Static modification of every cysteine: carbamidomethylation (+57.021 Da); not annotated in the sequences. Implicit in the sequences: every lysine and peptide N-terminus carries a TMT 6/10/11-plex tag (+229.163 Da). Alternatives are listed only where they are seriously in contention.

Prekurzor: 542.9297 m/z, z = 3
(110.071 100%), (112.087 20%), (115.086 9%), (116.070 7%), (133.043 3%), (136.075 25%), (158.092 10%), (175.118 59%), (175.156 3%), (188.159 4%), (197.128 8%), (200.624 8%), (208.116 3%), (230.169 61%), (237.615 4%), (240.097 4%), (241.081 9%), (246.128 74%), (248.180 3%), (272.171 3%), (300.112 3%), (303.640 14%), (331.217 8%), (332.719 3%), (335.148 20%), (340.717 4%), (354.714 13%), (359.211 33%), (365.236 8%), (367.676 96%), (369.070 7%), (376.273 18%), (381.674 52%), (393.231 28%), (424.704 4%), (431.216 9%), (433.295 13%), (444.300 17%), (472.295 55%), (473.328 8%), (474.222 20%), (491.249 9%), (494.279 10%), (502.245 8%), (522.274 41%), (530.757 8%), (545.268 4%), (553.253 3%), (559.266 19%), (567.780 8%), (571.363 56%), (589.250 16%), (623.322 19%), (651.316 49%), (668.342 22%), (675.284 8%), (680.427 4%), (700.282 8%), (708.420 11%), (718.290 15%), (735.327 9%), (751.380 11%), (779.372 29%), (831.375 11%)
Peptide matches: {"YEEQLEDCRR": "99%"}
PTMs: only the fixed ones; Elemental formula: C64[13C]4H108N19[15N]O24S; Precursor error: +0.1 ppm; Share of listed intensity explained: 45%; Bond coverage: 8 of 9; From protein: Cilia- and flagella-associated protein 100 (FAP100, A8I4E9); Protein positions: 216-225; Protein's organism: Chlamydomonas reinhardtii; Stretches of unproven order: L5-E6
Matched peaks: 246.13 = y_3^2 | 230.17 = intact tag | 175.12 = y_1 | 651.32 = b_3 | 522.27 = b_2 | 779.37 = b_4 | 393.23 = b_1 | 136.08 = immonium Y | 474.22 = y_3-NH3 | 112.09 = immonium R-NH3 | 623.32 = a_3 | 589.25 = y_4-NH3 | 718.29 = y_5-NH3 | 303.64 = y_4^2 | 751.38 = a_4 | 831.38 = y_6-NH3 | 158.09 = y_1-NH3 | 494.28 = a_2 | 491.25 = y_3 | 365.24 = a_1 | 331.22 = y_2 | 424.70 = y_6^2 | 237.62 = y_3-NH3^2 | 133.04 = immonium C(cam) | 553.25 = y_8^2

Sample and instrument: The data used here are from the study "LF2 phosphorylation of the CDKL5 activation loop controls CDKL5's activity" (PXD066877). This one is from Chlamydomonas reinhardtii. Conditions of this sample: method: TMT 6-plex, Q Exactive Plus. Digest: trypsin. Fragmentation = HCD.